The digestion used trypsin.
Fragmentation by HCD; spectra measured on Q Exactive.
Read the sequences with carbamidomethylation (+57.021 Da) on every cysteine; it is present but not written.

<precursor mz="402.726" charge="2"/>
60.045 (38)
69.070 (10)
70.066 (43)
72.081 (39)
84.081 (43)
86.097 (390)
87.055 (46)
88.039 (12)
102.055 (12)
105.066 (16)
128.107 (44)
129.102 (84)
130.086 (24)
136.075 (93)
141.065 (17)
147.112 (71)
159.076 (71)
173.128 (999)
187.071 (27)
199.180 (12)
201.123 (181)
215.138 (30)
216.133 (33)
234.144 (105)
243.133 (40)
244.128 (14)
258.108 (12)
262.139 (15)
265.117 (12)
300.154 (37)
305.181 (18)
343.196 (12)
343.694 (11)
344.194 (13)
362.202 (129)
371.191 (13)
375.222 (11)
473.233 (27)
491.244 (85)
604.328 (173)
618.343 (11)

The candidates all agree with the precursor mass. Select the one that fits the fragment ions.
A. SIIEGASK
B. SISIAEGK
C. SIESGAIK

SIIEGASK (A).

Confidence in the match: almost certain, 99%
Annotation:
* 173.13 = a2
* 86.10 = imm L/I
* 201.12 = b2
* 604.33 = y6
* 362.20 = y4
* 234.14 = y2
* 491.24 = y5
* 129.10 = y1-H2O
* 159.08 = int(AS)
* 147.11 = y1
* 84.08 = imm K-NH3
* 243.13 = int(IE)
* 60.05 = a1
* 300.15 = int(IEG)
* 216.13 = y2-H2O
* 215.14 = int(IE-CO)
* 187.07 = int(EG)
* 473.23 = y5-H2O
* 130.09 = y1-NH3
* 305.18 = y3
* 141.07 = int(AS-H2O)
* 371.19 = int(IEGA)
* 344.19 = y4-H2O
* 102.06 = imm E
* 258.11 = int(EGA)